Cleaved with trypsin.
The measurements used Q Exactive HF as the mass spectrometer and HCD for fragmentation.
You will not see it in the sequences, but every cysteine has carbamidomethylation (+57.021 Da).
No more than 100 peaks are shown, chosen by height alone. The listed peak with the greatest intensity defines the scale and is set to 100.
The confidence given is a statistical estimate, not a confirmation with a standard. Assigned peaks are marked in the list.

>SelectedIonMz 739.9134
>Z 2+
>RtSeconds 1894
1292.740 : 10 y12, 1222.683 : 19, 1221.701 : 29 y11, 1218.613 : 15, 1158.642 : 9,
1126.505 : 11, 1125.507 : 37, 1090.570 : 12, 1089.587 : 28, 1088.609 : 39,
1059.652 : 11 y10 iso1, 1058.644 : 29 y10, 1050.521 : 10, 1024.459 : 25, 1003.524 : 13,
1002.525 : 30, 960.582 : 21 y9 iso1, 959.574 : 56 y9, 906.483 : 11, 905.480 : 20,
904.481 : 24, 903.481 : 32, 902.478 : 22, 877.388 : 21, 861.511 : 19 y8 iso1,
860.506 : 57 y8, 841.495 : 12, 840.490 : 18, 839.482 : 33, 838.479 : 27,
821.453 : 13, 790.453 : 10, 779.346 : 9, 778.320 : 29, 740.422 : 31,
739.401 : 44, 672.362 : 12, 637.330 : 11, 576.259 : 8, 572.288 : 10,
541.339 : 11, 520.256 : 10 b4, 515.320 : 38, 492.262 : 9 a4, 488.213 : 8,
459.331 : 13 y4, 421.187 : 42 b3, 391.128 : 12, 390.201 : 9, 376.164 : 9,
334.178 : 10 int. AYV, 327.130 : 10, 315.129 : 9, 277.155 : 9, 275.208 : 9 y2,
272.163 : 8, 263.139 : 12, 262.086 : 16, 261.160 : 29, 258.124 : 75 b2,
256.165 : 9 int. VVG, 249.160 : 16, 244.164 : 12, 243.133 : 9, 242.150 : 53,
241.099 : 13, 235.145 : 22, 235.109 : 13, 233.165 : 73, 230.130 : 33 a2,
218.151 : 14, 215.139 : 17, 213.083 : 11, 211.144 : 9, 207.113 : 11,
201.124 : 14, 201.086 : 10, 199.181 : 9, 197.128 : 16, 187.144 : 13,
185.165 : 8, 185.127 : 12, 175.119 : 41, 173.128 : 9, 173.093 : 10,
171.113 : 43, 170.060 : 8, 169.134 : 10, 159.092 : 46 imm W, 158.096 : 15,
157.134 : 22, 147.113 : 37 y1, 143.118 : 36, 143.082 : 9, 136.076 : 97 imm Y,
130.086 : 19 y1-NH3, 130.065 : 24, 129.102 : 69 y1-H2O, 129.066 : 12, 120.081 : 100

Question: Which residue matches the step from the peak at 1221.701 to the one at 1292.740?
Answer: A difference of 71.039 is observed; it matches alanine (A), residue mass 71.037.

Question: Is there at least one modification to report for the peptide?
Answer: No, none.

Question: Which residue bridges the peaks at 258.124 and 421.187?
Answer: Measured gap 163.063 versus residue mass 163.063: a match to tyrosine (Y).

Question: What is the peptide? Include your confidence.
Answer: WAYVVGCAIALKK - near certain, 99%

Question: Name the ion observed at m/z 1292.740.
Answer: That's y12 at m/z 1292.740, in other words the last 12 residues (AYVVGCAIALKK), charge 1+.

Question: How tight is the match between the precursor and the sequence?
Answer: Against the calculated m/z of 739.9130, the error is +0.5 ppm.

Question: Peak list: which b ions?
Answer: b2, b3 and b4.